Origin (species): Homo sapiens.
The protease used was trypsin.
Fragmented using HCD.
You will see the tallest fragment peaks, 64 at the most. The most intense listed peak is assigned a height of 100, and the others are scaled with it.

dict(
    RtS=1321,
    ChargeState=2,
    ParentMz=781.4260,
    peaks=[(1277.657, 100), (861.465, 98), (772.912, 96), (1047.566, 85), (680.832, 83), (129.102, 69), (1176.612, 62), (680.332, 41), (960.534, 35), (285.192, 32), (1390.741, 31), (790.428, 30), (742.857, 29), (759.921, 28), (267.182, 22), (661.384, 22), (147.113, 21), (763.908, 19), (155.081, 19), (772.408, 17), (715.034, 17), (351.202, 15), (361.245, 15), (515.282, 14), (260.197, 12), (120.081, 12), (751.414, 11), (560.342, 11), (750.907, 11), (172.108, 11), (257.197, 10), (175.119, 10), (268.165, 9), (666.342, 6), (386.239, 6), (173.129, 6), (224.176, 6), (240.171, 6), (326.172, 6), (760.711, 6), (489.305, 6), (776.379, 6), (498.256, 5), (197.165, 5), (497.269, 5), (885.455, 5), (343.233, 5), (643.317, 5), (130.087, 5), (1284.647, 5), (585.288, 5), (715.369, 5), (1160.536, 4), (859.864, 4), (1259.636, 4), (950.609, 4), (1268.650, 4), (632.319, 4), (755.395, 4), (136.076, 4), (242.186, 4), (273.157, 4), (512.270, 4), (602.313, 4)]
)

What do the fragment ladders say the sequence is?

Precursor record: m/z 781.4260 | charge 2+ | neutral mass 1560.837 Da.

Reading the y ions from the C-terminus, with water plus a proton (19.018) as the start:
y1 147.113: +128.095 = K
y2 260.197: +113.084 = L/I
y3 361.245: +101.048 = T
y4 489.305: +128.060 = Q
y5 560.342: +71.037 = A
y6 661.384: +101.042 = T
y7 790.428: +129.044 = E
y8 861.465: +71.037 = A
y9 960.534: +99.069 = V
y10 1047.566: +87.032 = S
y11 1176.612: +129.046 = E
y12 1277.657: +101.045 = T
y13 1390.741: +113.084 = L/I
Last y ion to MH+: 171.10 = K with the terminal +43.01

b ions, from the N-terminus, starting at a proton (1.007):
b1 172.108: +171.101 = K with the terminal +43.01
b2 285.192: +113.084 = L/I
b3 386.239: +101.047 = T
b4 515.282: +129.043 = E
b5 602.313: +87.031 = S

The peptide in the match is (carb)-KITESVAETAQTIK, at 1560.836 Da by calculation. The masses do not tell L from I, so that choice is not read from the ladders.

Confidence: 0.99
Peak identities: 147.11 y1 +K; 260.20 y2 +I; 361.25 y3 +T; 489.31 y4 +Q; 560.34 y5 +A; 661.38 y6 +T; 790.43 y7 +E; 861.47 y8 +A; 960.53 y9 +V; 1047.57 y10 +S; 1176.61 y11 +E; 1277.66 y12 +T; 1390.74 y13 +I; 172.11 b1 +(carb)-K; 285.19 b2 +I; 386.24 b3 +T; 515.28 b4 +E; 602.31 b5 +S; 129.10 y1-H2O; 130.09 y1-NH3; 242.19 y2-H2O; 343.23 y3-H2O; 1259.64 y12-H2O; 267.18 b2-H2O; 268.17 b2-NH3; 497.27 b4-H2O; 498.26 b4-NH3; 585.29 b5-NH3; 755.40 b7-NH3; 1284.65 b12-H2O; 643.32 b12-NH3++; 257.20 a2; 772.91 p-NH3++